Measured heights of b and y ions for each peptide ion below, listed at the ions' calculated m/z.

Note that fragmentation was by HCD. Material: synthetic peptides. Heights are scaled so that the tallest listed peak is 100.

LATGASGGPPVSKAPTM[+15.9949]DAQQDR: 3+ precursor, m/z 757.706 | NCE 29
929.442 <100%> <y18++>; 828.904 <97%> <y15++>; 885.926 <79%> <y17++>; 993.471 <49%> <y20++>; 857.415 <49%> <y16++>; 1077.463 <37%> <y9+>; 185.128 <34%> <b2+>; 1043.995 <27%> <y21++>;
964.960 <25%> <y19++>; 682.317 <19%> <y12++>; 539.235 <19%> <y9++>; 780.378 <19%> <y14++>; 1148.500 <19%> <y10+>; 617.300 <15%> <y5+>; 175.119 <13%> <y1+>; 414.235 <12%> <b5+>;
732.327 <11%> <y6+>; 286.176 <11%> <b3+>; 1079.513 <10%> <y22++>; 615.310 <10%> <b8+>; 574.754 <10%> <y10++>; 638.801 <8%> <y11++>; 343.198 <7%> <b4+>; 501.267 <5%> <b6+>;
309.154 <3%> <y5++>

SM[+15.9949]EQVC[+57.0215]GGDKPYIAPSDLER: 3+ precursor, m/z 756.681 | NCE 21
716.357 <100%> <y6+>; 839.399 <90%> <y15++>; 1017.483 <68%> <y18++>; 787.394 <53%> <y7+>; 776.842 <52%> <b14++>; 888.933 <47%> <y16++>; 580.801 <46%> <y10++>; 591.244 <43%> <b5+>;
759.383 <40%> <y14++>; 235.075 <34%> <b2+>; 952.962 <26%> <y17++>; 741.324 <25%> <b13++>; 492.176 <23%> <b4+>; 358.682 <23%> <y6++>; 900.479 <17%> <y8+>; 364.117 <16%> <b3+>;
684.782 <14%> <b12++>; 1108.440 <12%> <b10+>; 1160.595 <10%> <y10+>; 644.848 <10%> <y11++>; 394.201 <10%> <y7++>; 980.345 <8%> <b9+>; 730.873 <7%> <y13++>; 417.246 <5%> <y3+>;
603.250 <4%> <b11++>; 1063.542 <4%> <y9+>; 619.305 <4%> <y5+>; 808.296 <3%> <b7+>; 1552.677 <2%> <b14+>; 554.724 <2%> <b10++>; 175.119 <2%> <y1+>; 825.369 <2%> <b15++>;
1481.640 <2%> <b13+>; 450.743 <2%> <y8++>; 865.318 <1%> <b8+>; 1368.556 <1%> <b12+>; 304.162 <1%> <y2+>

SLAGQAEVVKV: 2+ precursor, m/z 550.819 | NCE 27
900.515 <100%> <y9+>; 201.123 <54%> <b2+>; 829.478 <43%> <y8+>; 246.181 <26%> <y2+>; 644.398 <16%> <y6+>; 272.160 <12%> <b3+>; 573.361 <7%> <y5+>; 345.250 <7%> <y3+>;
444.318 <6%> <y4+>; 772.456 <6%> <y7+>; 756.389 <5%> <b8+>; 450.761 <4%> <y9++>; 855.457 <4%> <b9+>; 528.278 <2%> <b6+>; 118.086 <2%> <y1+>; 329.182 <2%> <b4+>;
657.320 <2%> <b7+>; 507.303 <2%> <y10++>; 386.732 <2%> <y7++>; 492.280 <1%> <b10++>

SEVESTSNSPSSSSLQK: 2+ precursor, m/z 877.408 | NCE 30
833.436 <100%> <y8+>; 217.082 <92%> <b2+>; 1121.543 <56%> <y11+>; 316.150 <56%> <b3+>; 1309.623 <54%> <y13+>; 920.468 <51%> <y9+>; 1222.591 <35%> <y12+>; 1034.511 <32%> <y10+>;
445.193 <29%> <b4+>; 1438.666 <22%> <y14+>; 475.287 <14%> <y4+>; 562.320 <14%> <y5+>; 649.352 <13%> <y6+>; 275.171 <11%> <y2+>; 147.113 <10%> <y1+>; 532.225 <8%> <b5+>;
388.255 <8%> <y3+>; 736.384 <8%> <y7+>; 769.371 <4%> <y15++>; 1537.734 <4%> <y15+>; 720.305 <3%> <b7+>; 633.273 <3%> <b6+>; 719.836 <1%> <y14++>; 611.799 <1%> <y12++>;
655.315 <1%> <y13++>

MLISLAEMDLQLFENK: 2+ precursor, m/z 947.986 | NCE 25
1337.641 <100%> <y11+>; 1266.604 <73%> <y10+>; 245.132 <62%> <b2+>; 1137.561 <59%> <y9+>; 537.267 <55%> <y4+>; 1006.520 <41%> <y8+>; 390.198 <38%> <y3+>; 1537.757 <36%> <y13+>;
650.351 <34%> <y5+>; 445.248 <29%> <b4+>; 358.216 <28%> <b3+>; 261.156 <26%> <y2+>; 778.409 <23%> <y6+>; 891.493 <21%> <y7+>; 1450.725 <18%> <y12+>; 558.332 <17%> <b5+>;
758.412 <16%> <b7+>; 629.369 <15%> <b6+>; 1004.479 <14%> <b9+>; 1358.706 <12%> <b12+>; 1245.622 <12%> <b11+>; 825.924 <11%> <y14++>; 889.452 <9%> <b8+>; 1117.563 <8%> <b10+>;
1650.841 <6%> <y14+>; 147.113 <3%> <y1+>; 769.382 <2%> <y13++>; 669.324 <2%> <y11++>

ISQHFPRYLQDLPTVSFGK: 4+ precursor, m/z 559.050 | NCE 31
693.352 <100%> <b11++>; 735.404 <40%> <y7+>; 368.205 <28%> <y7++>; 638.351 <14%> <y6+>; 438.235 <13%> <y4+>; 749.894 <10%> <b12++>; 537.303 <9%> <y5+>; 635.838 <8%> <b10++>;
613.309 <7%> <b5+>; 571.809 <6%> <b9++>; 351.203 <5%> <y3+>; 462.570 <5%> <b11+++>; 204.134 <4%> <y2+>; 466.241 <4%> <b4+>; 201.123 <3%> <b2+>; 147.113 <2%> <y1+>;
515.267 <2%> <b8++>; 1385.696 <2%> <b11+>; 424.228 <1%> <b10+++>; 1029.526 <1%> <b8+>; 307.158 <1%> <b5++>; 848.944 <1%> <b14++>; 329.182 <1%> <b3+>; 677.355 <1%> <b17+++>;
866.463 <1%> <b7+>

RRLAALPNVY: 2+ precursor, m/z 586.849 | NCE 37
446.777 <100%> <b8++>; 182.081 <32%> <y1+>; 389.756 <20%> <b7++>; 681.452 <18%> <b6+>; 341.230 <16%> <b6++>; 496.312 <11%> <b9++>; 284.688 <10%> <b5++>; 568.368 <9%> <b5+>;
281.150 <8%> <y2+>

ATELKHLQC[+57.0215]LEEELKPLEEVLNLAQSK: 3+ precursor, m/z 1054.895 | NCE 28
1340.742 <100%> <y12+>; 791.383 <42%> <b13++>; 847.925 <37%> <b14++>; 911.972 <24%> <b15++>; 234.145 <24%> <y2+>; 302.135 <23%> <b3+>; 433.241 <22%> <y4+>; 415.219 <16%> <b4+>;
921.515 <16%> <b8+>; 793.457 <16%> <b7+>; 660.367 <15%> <y6+>; 734.922 <15%> <y13++>; 670.875 <15%> <y12++>; 362.203 <14%> <y3+>; 773.452 <14%> <y7+>; 1310.686 <14%> <y22++>;
1323.673 <13%> <b11+>; 726.861 <12%> <b12++>; 1130.605 <12%> <y10+>; 1194.630 <12%> <b10+>; 1195.617 <11%> <b20++>; 1243.689 <11%> <y11+>; 1001.563 <10%> <y9+>; 1694.842 <10%> <b14+>;
1081.546 <10%> <b9+>; 1081.562 <10%> <b18++>; 872.520 <10%> <y8+>; 546.325 <8%> <y5+>; 1581.758 <8%> <b13+>; 1242.157 <7%> <y21++>; 173.092 <6%> <b2+>; 1468.837 <6%> <y13+>;
1185.615 <6%> <y20++>; 147.113 <5%> <y1+>; 1452.715 <5%> <b12+>; 543.314 <5%> <b5+>; 1121.585 <4%> <y19++>; 680.373 <4%> <b6+>; 1252.159 <4%> <b21++>; 920.507 <3%> <y16++>;
1309.181 <3%> <b22++>; 1146.083 <3%> <b19++>; 1822.937 <3%> <b15+>; 1017.040 <3%> <b17++>; 1374.734 <3%> <y23++>; 597.819 <2%> <b10++>; 960.498 <2%> <b16++>; 541.277 <2%> <b9++>;
855.985 <2%> <y15++>